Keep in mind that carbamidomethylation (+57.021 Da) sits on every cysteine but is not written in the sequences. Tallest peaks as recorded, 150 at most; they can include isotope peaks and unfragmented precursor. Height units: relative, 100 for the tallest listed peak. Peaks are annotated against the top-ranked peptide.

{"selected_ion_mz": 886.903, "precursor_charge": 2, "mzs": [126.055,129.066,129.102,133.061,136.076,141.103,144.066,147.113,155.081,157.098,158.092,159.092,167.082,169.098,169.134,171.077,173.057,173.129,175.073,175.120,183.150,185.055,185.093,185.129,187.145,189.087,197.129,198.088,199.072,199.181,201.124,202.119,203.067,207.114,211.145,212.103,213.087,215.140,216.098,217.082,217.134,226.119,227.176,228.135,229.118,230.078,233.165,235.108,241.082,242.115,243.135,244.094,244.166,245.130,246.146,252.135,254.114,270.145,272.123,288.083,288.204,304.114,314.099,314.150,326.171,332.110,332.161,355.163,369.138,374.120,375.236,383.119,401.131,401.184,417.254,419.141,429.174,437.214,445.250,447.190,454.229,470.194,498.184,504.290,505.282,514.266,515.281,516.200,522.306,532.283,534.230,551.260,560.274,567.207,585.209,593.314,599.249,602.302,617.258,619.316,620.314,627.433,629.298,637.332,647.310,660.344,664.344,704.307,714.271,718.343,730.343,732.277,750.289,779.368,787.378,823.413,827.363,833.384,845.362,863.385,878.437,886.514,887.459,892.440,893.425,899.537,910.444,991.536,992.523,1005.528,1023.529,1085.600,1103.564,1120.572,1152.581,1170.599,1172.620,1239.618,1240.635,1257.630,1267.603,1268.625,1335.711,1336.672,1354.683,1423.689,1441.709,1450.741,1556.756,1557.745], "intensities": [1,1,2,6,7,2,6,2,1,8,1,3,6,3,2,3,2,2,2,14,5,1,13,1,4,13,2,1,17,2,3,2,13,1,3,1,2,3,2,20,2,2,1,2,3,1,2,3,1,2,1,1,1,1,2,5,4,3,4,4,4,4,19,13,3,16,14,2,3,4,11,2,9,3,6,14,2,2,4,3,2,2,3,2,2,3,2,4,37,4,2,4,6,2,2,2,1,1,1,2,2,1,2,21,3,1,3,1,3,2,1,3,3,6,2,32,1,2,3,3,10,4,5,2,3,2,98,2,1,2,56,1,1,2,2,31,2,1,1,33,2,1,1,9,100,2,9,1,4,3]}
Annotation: {"175.120": "y1", "288.204": "y2", "375.236": "y3", "522.306": "y4", "637.332": "y5", "823.413": "y6", "910.444": "y7", "1023.529": "y8", "1170.599": "y9", "1257.630": "y10", "1354.683": "y11", "1441.709": "y12", "1556.756": "y13", "217.082": "b2", "332.110": "b3", "419.141": "b4", "516.200": "b5", "863.385": "b8", "158.092": "y1-NH3", "504.290": "y4-H2O", "505.282": "y4-NH3", "619.316": "y5-H2O", "892.440": "y7-H2O", "893.425": "y7-NH3", "1005.528": "y8-H2O", "1152.581": "y9-H2O", "1239.618": "y10-H2O", "1336.672": "y11-H2O", "199.072": "b2-H2O", "314.099": "b3-H2O", "401.131": "b4-H2O", "498.184": "b5-H2O", "845.362": "b8-H2O", "189.087": "a2", "304.114": "a3", "157.098": "internal SP-CO", "167.082": "internal SP-H2O", "173.129": "internal LS-CO", "175.073": "internal DS-CO", "185.055": "internal DS-H2O", "185.093": "internal SP", "201.124": "internal LS", "203.067": "internal DS", "207.114": "internal SF-CO", "235.108": "internal SF", "254.114": "internal SPS-H2O", "272.123": "internal SPS", "314.150": "internal PSF-H2O", "332.161": "internal PSF", "159.092": "W immonium"}
Candidates, best first:
1. DTDSPSFLSWDFSLR (confidence 90%)
Modifications: none
Cleavages seen: 13 of 14
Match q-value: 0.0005
Protein match: Biotin carboxylase (SMACR_09567, A0A8S8ZG96)
Protein positions: 1118-1132
Observed mass: 1771.791 Da
Residues whose order the peaks leave open: D1-T2

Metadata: This sample is of Sordaria macrospora origin. Experimental condition: material: mycelium; medium: Sordaria Westergaard's medium with 50 nM biotin and 40 mg/L arginine; time: 4 days growth; treatment: biotin boost 10 µM, 30 min; extract: biotin affinity purification (Strep-Tactin). The sample was digested using trypsin. The experiment used Q Exactive HF as its mass spectrometer. Fragment m/z values are singly charged equivalents where a charge could be assigned, and as recorded otherwise.